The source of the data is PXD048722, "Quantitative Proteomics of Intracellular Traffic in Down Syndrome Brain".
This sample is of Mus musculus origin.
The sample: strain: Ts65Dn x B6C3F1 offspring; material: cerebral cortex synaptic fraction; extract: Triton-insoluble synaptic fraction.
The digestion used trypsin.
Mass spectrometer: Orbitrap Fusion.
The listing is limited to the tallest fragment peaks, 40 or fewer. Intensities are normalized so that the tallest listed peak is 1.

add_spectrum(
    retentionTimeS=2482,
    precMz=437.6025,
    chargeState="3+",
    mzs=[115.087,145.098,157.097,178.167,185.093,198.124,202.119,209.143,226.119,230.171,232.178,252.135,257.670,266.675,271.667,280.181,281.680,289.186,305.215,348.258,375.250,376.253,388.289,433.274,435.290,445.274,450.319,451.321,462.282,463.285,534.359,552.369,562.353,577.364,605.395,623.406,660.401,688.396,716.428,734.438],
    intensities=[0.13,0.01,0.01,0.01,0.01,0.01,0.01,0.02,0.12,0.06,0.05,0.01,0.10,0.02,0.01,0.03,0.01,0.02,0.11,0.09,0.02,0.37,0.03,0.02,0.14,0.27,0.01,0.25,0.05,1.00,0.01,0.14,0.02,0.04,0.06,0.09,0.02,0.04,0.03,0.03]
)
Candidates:
- (tmtpro)-ASPQATK(tmtpro) (confidence 0.99)
Mods: a TMTpro tag on the N-terminus and a TMTpro tag on K7 | Intensity explained: 79% | Bond coverage: 5 of 6 | Neutral mass: 1309.786 Da
Fragment ions: 451.321 -> y1 | 552.369 -> y2 | 623.406 -> y3 | 376.253 -> b1 | 463.285 -> b2 | 688.396 -> b4 | 534.359 -> y2-H2O | 605.395 -> y3-H2O | 734.438 -> y4-NH3 | 445.274 -> b2-H2O | 348.258 -> a1 | 435.290 -> a2 | 660.401 -> a4 | 157.097 -> internal SP-CO | 185.093 -> internal SP | 198.124 -> internal PQ-CO | 226.119 -> internal PQ | 305.215 -> cleaved tag